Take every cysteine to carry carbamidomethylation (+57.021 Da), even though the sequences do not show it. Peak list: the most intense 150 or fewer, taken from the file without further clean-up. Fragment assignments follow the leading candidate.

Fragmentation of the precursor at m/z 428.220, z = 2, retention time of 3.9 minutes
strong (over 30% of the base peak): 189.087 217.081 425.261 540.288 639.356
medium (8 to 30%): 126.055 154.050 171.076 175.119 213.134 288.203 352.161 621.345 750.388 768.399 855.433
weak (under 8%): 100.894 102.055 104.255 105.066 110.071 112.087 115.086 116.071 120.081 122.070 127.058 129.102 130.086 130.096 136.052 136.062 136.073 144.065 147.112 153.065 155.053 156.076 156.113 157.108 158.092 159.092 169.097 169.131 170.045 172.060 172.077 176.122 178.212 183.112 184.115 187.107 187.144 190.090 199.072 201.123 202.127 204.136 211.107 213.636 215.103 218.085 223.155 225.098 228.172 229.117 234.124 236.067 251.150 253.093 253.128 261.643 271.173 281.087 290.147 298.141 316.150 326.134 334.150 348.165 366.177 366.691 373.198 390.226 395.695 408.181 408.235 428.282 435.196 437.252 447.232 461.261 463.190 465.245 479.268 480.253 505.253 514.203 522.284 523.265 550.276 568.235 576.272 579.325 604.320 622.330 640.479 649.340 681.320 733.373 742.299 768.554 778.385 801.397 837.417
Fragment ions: y1 (175.119), y2 (288.203), y3 (425.261), y4 (540.288), y5 (639.356), y6 (768.399), b2 (217.081), b3 (316.150), b5 (568.235), b6 (681.320), y1-H2O (157.108), y1-NH3 (158.092), y2-NH3 (271.173), y3-NH3 (408.235), y4-NH3 (523.265), y4-H2O(2+) (261.643), y5-H2O (621.345), y5-NH3 (622.330), y6-H2O (750.388), b2-H2O (199.072), b3-H2O (298.141), a2 (189.087), parent (855.433), int. VD-CO (187.107), int. EV-CO (201.123), int. EV-H2O (211.107), int. VD (215.103), int. HL-CO (223.155), int. DH-CO (225.098), int. EV (229.117), int. HL (251.150), int. DH (253.093), int. VDH (352.161), int. DHL (366.177), int. VDHL (465.245), E immonium (102.055), H immonium (110.071), R-NH3 immonium (112.087), y1 13C (176.122), a2 13C (190.090), int. EV-CO 13C (202.127), b2 13C (218.085)
First choice: SEVDHLR
Conf.: high, 99%
Next best: -
Formula: C35H58N12O13; Calculated monoisotopic mass: 854.4246 Da; Bonds covered: 6 of 6; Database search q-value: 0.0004

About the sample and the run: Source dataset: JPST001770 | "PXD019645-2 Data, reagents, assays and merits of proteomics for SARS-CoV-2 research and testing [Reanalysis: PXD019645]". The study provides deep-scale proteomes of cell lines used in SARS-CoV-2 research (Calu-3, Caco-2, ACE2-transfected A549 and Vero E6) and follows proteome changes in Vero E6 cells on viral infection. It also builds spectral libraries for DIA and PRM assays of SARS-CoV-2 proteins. Proteins were proteolysed with trypsin. Note that the instrument was Orbitrap Fusion Lumos.